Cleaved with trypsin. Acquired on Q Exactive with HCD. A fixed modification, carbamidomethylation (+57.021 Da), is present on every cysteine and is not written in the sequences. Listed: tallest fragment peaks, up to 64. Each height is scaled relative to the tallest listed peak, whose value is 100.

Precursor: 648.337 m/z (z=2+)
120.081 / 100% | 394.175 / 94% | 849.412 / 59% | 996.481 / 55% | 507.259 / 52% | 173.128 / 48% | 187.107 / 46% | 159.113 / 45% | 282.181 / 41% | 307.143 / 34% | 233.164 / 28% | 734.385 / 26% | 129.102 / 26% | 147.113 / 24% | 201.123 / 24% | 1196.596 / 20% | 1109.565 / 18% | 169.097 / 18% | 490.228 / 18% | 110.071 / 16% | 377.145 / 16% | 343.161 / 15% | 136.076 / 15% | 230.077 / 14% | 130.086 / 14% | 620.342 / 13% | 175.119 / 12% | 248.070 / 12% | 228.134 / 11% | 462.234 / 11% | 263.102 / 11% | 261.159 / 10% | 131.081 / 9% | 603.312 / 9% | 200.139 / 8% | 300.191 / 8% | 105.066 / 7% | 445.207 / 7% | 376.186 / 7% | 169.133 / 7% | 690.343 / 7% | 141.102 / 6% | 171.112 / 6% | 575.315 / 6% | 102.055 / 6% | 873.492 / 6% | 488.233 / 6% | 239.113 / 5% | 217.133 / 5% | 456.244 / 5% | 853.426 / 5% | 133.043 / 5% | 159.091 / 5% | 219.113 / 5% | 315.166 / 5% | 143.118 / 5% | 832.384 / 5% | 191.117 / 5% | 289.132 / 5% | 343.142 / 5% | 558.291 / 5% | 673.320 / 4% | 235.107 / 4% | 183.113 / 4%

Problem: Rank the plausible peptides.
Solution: VSLFDNIISCK
Reliability: 0.99

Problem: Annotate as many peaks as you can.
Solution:
147.113	y1 +K
307.143	y2 +C
394.175	y3 +S
507.259	y4 +I
620.342	y5 +I
734.385	y6 +N
849.412	y7 +D
996.481	y8 +F
1109.565	y9 +L
1196.596	y10 +S
187.107	b2 +VS
300.191	b3 +L
129.102	y1-H2O
130.086	y1-NH3
289.132	y2-H2O
377.145	y3-NH3
490.228	y4-NH3
603.312	y5-NH3
832.384	y7-NH3
169.097	b2-H2O
282.181	b3-H2O
159.113	a2
173.128	internal SL-CO
183.113	internal SL-H2O
200.139	internal NI-CO
201.123	internal SL
228.134	internal NI
230.077	internal DN
233.164	internal LF-CO
235.107	internal FD-CO
248.070	internal SC
261.159	internal LF
263.102	internal FD
343.161	internal DNI
376.186	internal LFD
456.244	internal DNII
120.081	immonium F
133.043	immonium C(cam)

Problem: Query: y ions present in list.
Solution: y1, y2, y3, y4, y5, y6, y7, y8, y9 and y10.